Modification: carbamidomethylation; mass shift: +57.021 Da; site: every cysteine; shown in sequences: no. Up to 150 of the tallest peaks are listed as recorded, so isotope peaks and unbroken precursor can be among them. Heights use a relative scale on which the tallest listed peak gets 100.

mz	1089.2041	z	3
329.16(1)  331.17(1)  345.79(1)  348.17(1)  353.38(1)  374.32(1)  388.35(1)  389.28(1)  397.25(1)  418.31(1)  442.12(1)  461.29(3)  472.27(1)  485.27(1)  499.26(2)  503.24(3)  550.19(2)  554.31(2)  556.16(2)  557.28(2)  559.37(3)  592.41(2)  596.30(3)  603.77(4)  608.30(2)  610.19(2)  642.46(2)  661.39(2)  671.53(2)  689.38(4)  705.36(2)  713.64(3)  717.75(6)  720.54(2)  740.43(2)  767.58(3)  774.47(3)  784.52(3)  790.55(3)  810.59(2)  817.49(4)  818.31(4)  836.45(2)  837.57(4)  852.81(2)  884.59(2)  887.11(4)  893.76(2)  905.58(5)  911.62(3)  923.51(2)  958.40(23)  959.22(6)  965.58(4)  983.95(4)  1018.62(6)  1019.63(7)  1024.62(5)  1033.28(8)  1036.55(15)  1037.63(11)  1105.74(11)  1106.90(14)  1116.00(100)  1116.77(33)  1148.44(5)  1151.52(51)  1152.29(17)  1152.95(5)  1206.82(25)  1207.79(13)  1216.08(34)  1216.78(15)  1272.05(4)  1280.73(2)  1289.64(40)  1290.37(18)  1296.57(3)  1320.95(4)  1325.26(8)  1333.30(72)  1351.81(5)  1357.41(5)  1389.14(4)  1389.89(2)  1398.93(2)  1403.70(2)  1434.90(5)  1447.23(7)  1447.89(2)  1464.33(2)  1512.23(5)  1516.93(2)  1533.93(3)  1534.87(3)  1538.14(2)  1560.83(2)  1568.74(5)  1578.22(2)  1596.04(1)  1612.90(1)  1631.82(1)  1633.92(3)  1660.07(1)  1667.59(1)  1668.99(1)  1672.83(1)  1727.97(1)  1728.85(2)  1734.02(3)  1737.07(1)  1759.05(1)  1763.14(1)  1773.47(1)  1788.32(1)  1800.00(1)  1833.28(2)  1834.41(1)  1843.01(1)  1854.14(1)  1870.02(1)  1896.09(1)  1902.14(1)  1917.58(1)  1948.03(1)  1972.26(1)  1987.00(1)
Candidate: MLEDLSFEAPSMPNAVVDITPQYVDDKLK (0.99)
Modifications: none; Formula: C145H229N33O48S2; Error: -0.9 ppm; Share of listed intensity explained: 49%; Source protein: ATP-dependent protease ATPase subunit HslU (hslU, A6QGF4); Protein positions: 426-454; Protein's organism: Staphylococcus aureus
Interpreted peaks:
  1116.00 y20 2+
  1151.52 y21 2+
  1289.64 y23 2+
  1216.08 y22 2+
  1206.82 y10
  958.40 y17 2+
  1036.55 b9
  1106.90 y20-H2O 2+
  1207.79 y10 isotope
  1037.63 b9 isotope
  1105.74 y9
  1018.62 b9-H2O
  717.75 y6
  1434.90 y12
  1351.81 b12
  965.58 b8
  689.38 b6
  767.58 y13 2+
  1633.92 b15
  1533.93 y13
  671.53 b6-H2O

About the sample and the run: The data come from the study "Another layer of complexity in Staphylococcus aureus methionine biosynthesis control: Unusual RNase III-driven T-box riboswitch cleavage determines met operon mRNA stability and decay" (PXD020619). The sample was sourced from Staphylococcus aureus subsp. aureus str. Newman. Digest: trypsin. Fragment m/z values are accurate only to about 0.5.